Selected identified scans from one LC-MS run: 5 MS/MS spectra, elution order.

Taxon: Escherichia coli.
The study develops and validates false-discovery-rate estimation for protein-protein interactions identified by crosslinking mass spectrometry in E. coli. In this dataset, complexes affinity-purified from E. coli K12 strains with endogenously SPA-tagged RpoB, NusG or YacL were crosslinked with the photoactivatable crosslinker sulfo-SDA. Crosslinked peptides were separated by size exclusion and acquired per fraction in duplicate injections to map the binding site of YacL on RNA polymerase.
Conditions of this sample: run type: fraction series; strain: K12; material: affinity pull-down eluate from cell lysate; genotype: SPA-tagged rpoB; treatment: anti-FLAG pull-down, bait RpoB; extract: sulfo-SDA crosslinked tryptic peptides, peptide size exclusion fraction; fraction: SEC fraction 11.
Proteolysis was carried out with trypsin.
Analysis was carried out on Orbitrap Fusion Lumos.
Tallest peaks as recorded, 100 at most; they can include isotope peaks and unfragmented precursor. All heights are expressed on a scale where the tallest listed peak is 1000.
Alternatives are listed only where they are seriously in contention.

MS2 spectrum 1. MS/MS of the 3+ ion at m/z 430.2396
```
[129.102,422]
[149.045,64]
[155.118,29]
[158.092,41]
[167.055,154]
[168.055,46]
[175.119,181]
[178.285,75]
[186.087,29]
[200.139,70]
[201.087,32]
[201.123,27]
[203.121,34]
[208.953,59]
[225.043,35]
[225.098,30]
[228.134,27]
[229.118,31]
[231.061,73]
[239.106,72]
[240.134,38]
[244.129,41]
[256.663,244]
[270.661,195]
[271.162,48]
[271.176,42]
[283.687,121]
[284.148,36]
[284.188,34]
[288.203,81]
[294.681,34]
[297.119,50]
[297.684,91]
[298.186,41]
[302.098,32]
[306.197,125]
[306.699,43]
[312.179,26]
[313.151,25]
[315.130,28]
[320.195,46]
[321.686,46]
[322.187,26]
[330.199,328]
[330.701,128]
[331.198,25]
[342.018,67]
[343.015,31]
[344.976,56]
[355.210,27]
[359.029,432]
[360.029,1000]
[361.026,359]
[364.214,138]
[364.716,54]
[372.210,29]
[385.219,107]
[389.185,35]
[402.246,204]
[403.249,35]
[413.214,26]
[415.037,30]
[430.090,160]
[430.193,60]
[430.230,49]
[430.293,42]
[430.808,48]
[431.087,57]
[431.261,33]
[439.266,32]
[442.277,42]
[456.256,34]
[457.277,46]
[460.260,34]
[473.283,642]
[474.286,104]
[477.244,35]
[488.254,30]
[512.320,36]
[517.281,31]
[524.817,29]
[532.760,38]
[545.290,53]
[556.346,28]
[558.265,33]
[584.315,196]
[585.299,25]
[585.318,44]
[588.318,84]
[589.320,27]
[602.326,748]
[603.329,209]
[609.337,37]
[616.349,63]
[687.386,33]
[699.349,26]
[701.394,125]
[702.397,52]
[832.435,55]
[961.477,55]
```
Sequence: AKKEMVEANLR, 99%
Calculated monoisotopic mass: 1287.6969 Da | Mass error: +0.1 ppm | Measured neutral mass: 1287.697 Da
Ions assigned: 602.326 y(5) | 473.283 y(4) | 603.329 y(5) M+1 | 402.246 y(3) | 584.315 y(5)-H2O | 175.119 y(1) | 701.394 y(6) | 385.219 y(3)-NH3 | 474.286 y(4) M+1 | 588.318 b(5) | 288.203 y(2) | 200.139 b(2) | 961.477 y(8) | 832.435 y(7) | 545.290 y(9)++ | 702.397 y(6) M+1 | 297.119 int(EAN-H2O) | 457.277 b(4) | 585.318 y(5)-H2O M+1 | 271.176 y(2)-NH3 | 158.092 y(1)-NH3 | 609.337 y(10)++ | 403.249 y(3) M+1 | 389.185 int(KEM) | 456.256 y(4)-NH3 | 687.386 b(6) | 439.266 b(4)-H2O | 517.281 int(KKEM) | 488.254 int(KEMV) | 315.130 int(EAN) | 589.320 b(5) M+1 | 585.299 y(5)-NH3

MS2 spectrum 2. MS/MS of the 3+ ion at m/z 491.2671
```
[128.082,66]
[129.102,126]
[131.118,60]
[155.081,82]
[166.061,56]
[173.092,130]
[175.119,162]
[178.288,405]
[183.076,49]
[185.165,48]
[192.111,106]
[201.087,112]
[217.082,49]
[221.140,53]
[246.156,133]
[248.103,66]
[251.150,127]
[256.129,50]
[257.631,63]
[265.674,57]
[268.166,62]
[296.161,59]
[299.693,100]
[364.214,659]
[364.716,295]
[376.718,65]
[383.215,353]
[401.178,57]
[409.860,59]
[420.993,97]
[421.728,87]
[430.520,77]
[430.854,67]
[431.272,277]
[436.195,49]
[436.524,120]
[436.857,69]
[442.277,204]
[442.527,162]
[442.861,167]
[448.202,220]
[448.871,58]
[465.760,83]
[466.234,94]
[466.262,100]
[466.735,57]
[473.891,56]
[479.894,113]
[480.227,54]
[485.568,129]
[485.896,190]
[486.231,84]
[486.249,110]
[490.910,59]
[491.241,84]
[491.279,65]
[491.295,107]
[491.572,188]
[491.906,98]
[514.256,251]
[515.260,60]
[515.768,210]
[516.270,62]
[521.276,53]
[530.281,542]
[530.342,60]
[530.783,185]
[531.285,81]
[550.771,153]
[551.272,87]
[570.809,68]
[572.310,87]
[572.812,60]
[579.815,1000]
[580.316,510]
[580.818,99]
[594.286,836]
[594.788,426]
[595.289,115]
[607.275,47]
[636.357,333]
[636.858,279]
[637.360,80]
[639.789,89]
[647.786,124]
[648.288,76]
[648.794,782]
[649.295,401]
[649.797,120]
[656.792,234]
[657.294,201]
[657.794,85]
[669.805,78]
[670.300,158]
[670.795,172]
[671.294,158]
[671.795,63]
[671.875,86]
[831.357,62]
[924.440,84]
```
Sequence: EAIVERDEVGARK, 99%
Calculated monoisotopic mass: 1470.7791 Da | Mass error: +0.3 ppm | Measured neutral mass: 1470.779 Da
Ions assigned: 579.815 y(10)++ | 530.281 y(9)++ | 580.316 y(10)++ M+1 | 636.357 y(11)++ | 636.858 y(11)++ M+1 | 431.272 y(4) | 530.783 y(9)++ M+1 | 173.092 a(2) | 129.102 y(1)-H2O | 201.087 b(2) | 580.818 y(10)++ M+2 | 671.875 y(12)++ | 924.440 b(8)-H2O | 465.760 y(8)++ | 531.285 y(9)++ M+2 | 637.360 y(11)++ M+2 | 570.809 y(10)-H2O++ | 530.342 y(5) | 296.161 b(3)-H2O | 401.178 int(ERD) | 265.674 y(5)++ | 521.276 y(9)-H2O++ | 183.076 b(2)-H2O

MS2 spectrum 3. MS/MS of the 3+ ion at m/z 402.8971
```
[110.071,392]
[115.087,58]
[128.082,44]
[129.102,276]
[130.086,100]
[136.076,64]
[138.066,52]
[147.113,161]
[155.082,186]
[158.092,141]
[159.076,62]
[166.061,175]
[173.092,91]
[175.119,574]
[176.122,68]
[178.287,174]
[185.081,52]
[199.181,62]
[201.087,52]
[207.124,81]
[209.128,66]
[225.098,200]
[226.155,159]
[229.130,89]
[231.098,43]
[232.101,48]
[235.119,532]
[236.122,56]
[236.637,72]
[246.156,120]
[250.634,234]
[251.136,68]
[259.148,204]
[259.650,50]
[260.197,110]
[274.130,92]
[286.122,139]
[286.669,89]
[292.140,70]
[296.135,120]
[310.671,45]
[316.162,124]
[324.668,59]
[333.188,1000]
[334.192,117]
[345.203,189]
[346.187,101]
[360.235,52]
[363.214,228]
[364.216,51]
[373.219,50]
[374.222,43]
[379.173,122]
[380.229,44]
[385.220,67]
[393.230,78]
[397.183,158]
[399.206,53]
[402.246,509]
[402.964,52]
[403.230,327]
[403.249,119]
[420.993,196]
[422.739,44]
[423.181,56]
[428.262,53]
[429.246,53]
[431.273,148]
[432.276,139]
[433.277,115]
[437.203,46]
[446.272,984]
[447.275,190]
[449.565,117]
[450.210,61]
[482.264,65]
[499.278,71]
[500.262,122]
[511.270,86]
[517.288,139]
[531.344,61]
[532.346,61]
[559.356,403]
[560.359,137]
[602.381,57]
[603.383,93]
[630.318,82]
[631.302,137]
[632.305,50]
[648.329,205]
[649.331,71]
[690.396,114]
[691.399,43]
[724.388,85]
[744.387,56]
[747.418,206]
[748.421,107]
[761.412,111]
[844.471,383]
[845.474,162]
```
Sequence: KPHPGMLLSAR, 99%
Calculated monoisotopic mass: 1205.6703 Da | Mass error: -0.7 ppm | Measured neutral mass: 1205.669 Da
Ions assigned: 333.188 y(3) | 446.272 y(4) | 175.119 y(1) | 235.119 int(PH) | 559.356 y(5) | 110.071 Imm-H | 844.471 y(8) | 250.634 b(5)-NH3++ | 363.214 b(3) | 747.418 y(7) | 648.329 b(6) | 259.148 b(5)++ | 447.275 y(4) M+1 | 345.203 b(3)-H2O | 155.082 int(PG) | 845.474 y(8) M+1 | 226.155 b(2) | 158.092 y(1)-NH3 | 517.288 b(5) | 286.122 int(PGM) | 560.359 y(5) M+1 | 631.302 b(6)-NH3 | 316.162 y(3)-NH3 | 500.262 b(5)-NH3 | 246.156 y(2) | 334.192 y(3) M+1 | 690.396 y(6) | 761.412 b(7) | 748.421 y(7) M+1 | 346.187 b(3)-NH3 | 229.130 y(2)-NH3 | 630.318 b(6)-H2O | 207.124 int(PH-CO) | 649.331 b(6) M+1 | 499.278 b(5)-H2O | 292.140 int(HPG) | 176.122 y(1) M+1 | 251.136 b(5)-NH3++ M+1 | 209.128 b(2)-NH3 | 482.264 y(9)-H2O++ | 159.076 int(SA) | 324.668 b(6)++ | 423.181 int(HPGM) | 744.387 b(7)-NH3 | 236.122 int(PH) M+1 | 428.262 y(4)-H2O | 429.246 y(4)-NH3 | 399.206 int(PGML) | 364.216 b(3) M+1 | 259.650 b(5)++ M+1 | 632.305 b(6)-NH3 M+1 | 422.739 y(8)++ | 691.399 y(6) M+1

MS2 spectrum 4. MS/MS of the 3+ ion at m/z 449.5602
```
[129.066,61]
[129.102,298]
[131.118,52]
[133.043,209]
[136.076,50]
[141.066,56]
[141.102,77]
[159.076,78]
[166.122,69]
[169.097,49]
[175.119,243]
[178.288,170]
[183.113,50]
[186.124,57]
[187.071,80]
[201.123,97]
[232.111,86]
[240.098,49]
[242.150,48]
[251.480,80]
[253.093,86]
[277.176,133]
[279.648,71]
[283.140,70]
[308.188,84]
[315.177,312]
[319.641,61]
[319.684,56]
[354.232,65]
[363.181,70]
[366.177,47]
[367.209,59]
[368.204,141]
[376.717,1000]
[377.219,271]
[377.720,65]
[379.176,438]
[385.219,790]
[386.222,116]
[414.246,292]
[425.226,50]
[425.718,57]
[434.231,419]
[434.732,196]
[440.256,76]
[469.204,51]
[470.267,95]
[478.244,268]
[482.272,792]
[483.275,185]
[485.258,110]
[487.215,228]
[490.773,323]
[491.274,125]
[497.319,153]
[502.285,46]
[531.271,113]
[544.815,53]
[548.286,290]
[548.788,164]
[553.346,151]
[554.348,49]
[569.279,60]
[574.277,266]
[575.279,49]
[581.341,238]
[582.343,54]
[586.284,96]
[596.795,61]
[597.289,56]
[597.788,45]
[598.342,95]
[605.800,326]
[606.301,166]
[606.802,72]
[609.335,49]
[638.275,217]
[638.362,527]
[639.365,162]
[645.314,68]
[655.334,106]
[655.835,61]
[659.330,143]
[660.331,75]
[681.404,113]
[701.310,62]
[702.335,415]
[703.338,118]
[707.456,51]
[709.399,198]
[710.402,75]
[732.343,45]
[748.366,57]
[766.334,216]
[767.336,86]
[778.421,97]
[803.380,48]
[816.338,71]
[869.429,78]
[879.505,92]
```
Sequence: RIDPVGAC[Carbamidomethyl]VGM[Oxidation]R, 99%
Calculated monoisotopic mass: 1345.6595 Da | Mass error: -0.5 ppm | Measured neutral mass: 1345.659 Da
Ions assigned: 482.272 b(4) | 385.219 b(3) | 638.362 b(6) | 379.176 y(3) | 702.335 y(7)-CH4SO | 315.177 y(3)-CH4SO | 414.246 y(4)-CH4SO | 478.244 y(4) | 574.277 y(5)-CH4SO | 175.119 y(1) | 581.341 b(5) | 638.275 y(5) | 766.334 y(7) | 133.043 Imm-C(cam) | 709.399 b(7) | 483.275 b(4) M+1 | 639.365 b(6) M+1 | 553.346 a(5) | 703.338 y(7)-CH4SO M+1 | 386.222 b(3) M+1 | 681.404 a(7) | 767.336 y(7) M+1 | 869.429 b(8) | 710.402 b(7) M+1 | 645.314 y(6)-CH4SO | 319.641 y(5)++ | 367.209 b(3)-H2O | 319.684 b(6)++ | 582.343 b(5) M+1 | 575.279 y(5)-CH4SO M+1 | 554.348 a(5) M+1

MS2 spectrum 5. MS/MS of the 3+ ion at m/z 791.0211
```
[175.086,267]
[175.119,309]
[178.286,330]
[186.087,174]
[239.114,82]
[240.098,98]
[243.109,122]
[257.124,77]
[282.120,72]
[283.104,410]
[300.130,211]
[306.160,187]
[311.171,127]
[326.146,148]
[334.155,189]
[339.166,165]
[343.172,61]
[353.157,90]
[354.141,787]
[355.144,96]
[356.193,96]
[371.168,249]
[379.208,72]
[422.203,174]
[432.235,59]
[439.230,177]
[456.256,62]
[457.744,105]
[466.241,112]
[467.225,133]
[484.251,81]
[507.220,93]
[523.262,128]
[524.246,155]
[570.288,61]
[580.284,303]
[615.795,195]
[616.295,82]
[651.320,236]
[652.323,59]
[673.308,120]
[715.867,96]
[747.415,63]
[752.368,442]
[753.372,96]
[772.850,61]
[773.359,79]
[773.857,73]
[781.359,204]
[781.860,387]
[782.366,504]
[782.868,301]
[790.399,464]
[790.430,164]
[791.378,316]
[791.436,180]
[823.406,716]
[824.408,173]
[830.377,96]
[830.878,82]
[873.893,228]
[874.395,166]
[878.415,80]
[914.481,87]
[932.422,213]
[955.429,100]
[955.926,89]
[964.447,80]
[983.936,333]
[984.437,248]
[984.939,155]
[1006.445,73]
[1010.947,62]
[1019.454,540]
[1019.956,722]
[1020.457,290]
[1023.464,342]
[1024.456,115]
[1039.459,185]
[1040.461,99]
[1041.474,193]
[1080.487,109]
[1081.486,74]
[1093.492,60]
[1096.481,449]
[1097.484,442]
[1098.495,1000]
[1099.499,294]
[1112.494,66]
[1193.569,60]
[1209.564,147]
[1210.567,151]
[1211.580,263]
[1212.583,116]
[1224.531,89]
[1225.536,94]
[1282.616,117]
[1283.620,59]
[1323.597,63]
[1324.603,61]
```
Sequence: FWAGYSWQDNSDGSGAVRPDR, 99%
Calculated monoisotopic mass: 2370.0414 Da | Mass error: +0.0 ppm | Measured neutral mass: 2370.041 Da
Ions assigned: 1019.956 y(19)++ M+1 | 1019.454 y(19)++ | 983.936 y(18)++ | 175.119 y(1) | 1020.457 y(19)++ M+2 | 984.437 y(18)++ M+1 | 873.893 y(16)++ | 615.795 y(12)++ | 334.155 b(2) | 306.160 a(2) | 874.395 y(16)++ M+1 | 984.939 y(18)++ M+2 | 673.308 y(13)++ | 457.744 y(9)++ | 955.429 y(17)++ | 830.377 y(15)++ | 955.926 y(17)++ M+1 | 914.481 y(9) | 830.878 y(15)++ M+1 | 616.295 y(12)++ M+1 | 1112.494 y(20)++ | 1010.947 y(19)-NH3++